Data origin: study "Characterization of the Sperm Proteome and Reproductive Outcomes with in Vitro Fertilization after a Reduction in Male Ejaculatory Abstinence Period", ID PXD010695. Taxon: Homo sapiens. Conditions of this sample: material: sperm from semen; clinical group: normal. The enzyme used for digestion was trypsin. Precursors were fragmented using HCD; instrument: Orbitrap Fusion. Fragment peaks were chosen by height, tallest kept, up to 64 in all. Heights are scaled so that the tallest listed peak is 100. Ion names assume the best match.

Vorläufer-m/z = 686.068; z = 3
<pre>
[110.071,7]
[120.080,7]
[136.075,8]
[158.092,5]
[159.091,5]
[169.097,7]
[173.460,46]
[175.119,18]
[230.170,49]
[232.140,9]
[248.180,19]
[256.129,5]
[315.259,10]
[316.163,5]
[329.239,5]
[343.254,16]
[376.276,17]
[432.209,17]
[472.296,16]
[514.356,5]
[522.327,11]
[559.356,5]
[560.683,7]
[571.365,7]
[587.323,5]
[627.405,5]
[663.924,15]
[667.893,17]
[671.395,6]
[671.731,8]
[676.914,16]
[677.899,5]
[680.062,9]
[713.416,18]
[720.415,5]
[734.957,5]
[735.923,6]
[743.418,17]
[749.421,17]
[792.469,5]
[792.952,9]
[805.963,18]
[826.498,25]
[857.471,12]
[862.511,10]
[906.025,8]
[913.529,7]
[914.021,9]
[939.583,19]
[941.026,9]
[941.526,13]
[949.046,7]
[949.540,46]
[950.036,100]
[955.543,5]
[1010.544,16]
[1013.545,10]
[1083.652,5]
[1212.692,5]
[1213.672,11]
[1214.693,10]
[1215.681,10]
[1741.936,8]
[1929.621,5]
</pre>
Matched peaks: whole tag at 230.170 | y(1) at 175.119 | b(9) 2+ at 805.963 | y(10) 2+ at 743.418 | b(7) 2+ at 667.893 | b(8) 2+ at 749.421 | b(1) at 343.254 | b(2) at 472.296 | y(12) 2+ at 857.471 | b(5) 2+ at 522.327 | y(8) at 1013.545 | a(1) at 315.259 | b(10) 2+ at 862.511 | y(11) 2+ at 792.952 | parent-H2O 3+ at 680.062 | y(2) at 232.140 | immonium Y at 136.075 | b(3) at 571.365 | y(1)-NH3 at 158.092 | y(5) at 559.356 | y(3)-NH3 at 316.163
Rank 1: [TMT6plex]-LEVN[Deamidated]K[TMT6plex]YQYLLTGR - near certain
Modifications: a TMT 6/10/11-plex tag on the N-terminus, deamidation on N4 and a TMT 6/10/11-plex tag on K5
Monoisotopic mass: 2055.1770 Da
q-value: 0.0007
From protein: Metalloproteinase inhibitor 3 (TIMP3, P35625)
Taxon: Homo sapiens
Precursor neutral mass: 2055.182 Da